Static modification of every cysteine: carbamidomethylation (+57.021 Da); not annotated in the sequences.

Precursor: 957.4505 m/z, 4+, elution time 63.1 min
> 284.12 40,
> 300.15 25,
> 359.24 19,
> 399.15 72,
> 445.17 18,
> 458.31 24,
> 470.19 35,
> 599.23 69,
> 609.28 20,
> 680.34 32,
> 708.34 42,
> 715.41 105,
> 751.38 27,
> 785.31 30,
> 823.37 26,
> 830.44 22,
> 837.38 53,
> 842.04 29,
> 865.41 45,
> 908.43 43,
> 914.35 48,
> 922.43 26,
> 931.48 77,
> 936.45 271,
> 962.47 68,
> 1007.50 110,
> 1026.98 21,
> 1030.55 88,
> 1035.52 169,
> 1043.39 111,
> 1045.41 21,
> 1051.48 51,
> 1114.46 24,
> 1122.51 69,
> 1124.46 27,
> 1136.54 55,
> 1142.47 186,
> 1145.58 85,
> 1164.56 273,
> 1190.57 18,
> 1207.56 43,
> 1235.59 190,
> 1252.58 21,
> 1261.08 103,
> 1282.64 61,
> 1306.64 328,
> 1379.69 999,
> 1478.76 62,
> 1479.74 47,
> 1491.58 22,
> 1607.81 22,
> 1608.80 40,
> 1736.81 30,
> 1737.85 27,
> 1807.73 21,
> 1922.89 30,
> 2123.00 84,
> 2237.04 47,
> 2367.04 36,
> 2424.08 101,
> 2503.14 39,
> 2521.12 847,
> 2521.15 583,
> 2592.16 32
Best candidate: LDVSGAHANAVEAAPGEDAEWEEVPHDVTDQEVAIR
Match probability: 0.99
Theoretical neutral mass: 3825.7718 Da
Mass error: +0.3 ppm
Share of listed intensity explained: 65%
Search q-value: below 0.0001
Protein: Autophagy-related protein 3 (SMACR_05399, A0A8S8ZMV5)
Observed mass: 3825.773 Da
Fragment ions: 284.12 = int PGE, 300.15 = int AVE, 359.24 = y3, 399.15 = int PGED, 458.31 = y4, 470.19 = int PGEDA, 599.23 = int PGEDAE, 680.34 = b7, 708.34 = y18³⁺, 715.41 = y6, 751.38 = b8, 830.44 = y7, 865.41 = b9, 931.48 = y8, 936.45 = b10, 1030.55 = y9, 1035.52 = b11, 1145.58 = y10, 1164.56 = b12, 1235.59 = b13, 1252.58 = y22-NH3²⁺, 1261.08 = y22²⁺, 1282.64 = y11, 1306.64 = b14, 1379.69 = y12, 1478.76 = y13, 1607.81 = y14, 2123.00 = y18, 2424.08 = y21, 2503.14 = y22-H2O, 2521.15 = y22, 2592.16 = y23

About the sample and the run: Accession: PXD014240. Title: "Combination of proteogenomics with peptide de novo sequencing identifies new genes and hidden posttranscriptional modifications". The sample was prepared from Sordaria macrospora. The proteins had been digested by trypsin.